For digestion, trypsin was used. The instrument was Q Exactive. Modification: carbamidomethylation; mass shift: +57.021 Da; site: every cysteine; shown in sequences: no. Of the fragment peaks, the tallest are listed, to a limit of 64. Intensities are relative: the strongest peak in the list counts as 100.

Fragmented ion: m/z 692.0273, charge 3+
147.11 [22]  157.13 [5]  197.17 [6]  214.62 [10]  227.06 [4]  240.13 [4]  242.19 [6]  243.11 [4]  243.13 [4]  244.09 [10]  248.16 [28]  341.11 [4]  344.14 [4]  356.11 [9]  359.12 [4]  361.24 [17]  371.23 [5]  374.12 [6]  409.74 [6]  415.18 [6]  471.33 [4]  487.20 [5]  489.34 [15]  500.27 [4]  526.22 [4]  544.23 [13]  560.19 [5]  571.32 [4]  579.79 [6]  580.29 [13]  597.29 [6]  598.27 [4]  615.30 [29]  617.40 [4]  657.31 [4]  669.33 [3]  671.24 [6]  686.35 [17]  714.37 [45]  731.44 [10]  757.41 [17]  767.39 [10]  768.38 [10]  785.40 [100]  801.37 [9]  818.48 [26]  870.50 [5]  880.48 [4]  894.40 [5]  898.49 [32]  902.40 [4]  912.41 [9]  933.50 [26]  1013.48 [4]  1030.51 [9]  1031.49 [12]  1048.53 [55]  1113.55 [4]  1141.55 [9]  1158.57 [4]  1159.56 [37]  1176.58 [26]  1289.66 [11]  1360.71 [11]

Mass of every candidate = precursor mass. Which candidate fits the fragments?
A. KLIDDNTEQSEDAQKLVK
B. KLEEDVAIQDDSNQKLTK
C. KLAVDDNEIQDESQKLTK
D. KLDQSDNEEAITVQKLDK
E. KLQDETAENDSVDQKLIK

B
Looking at matched b and y ions, we get 2 for A, 20 for B, 6 for C, 3 for D and 2 for E.

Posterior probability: 99%
Fragment assignments:
147.11  y1+
242.19  b2+
243.11  int. NQ
243.13  int. LE
244.09  int. QD
248.16  y2+
344.14  int. EDV
356.11  int. EED-H2O
359.12  int. QDD
361.24  y3+
371.23  b3+
374.12  int. EED
409.74  y7++
415.18  int. EDVA
471.33  y4-H2O+
487.20  int. LEED
489.34  y4+
500.27  b4+
579.79  y10-H2O++
580.29  y10-NH3++
597.29  b5-H2O+
598.27  b5-NH3+
615.30  b5+
617.40  y5+
686.35  precursor-NH3+++
714.37  b6+
731.44  y6+
757.41  a7+
767.39  b7-H2O+
768.38  b7-NH3+
785.40  b7+
818.48  y7+
880.48  b8-H2O+
898.49  b8+
933.50  y8+
1030.51  y9-H2O+
1031.49  y9-NH3+
1048.53  y9+
1158.57  y10-H2O+
1159.56  y10-NH3+
1176.58  y10+
1289.66  y11+
1360.71  y12+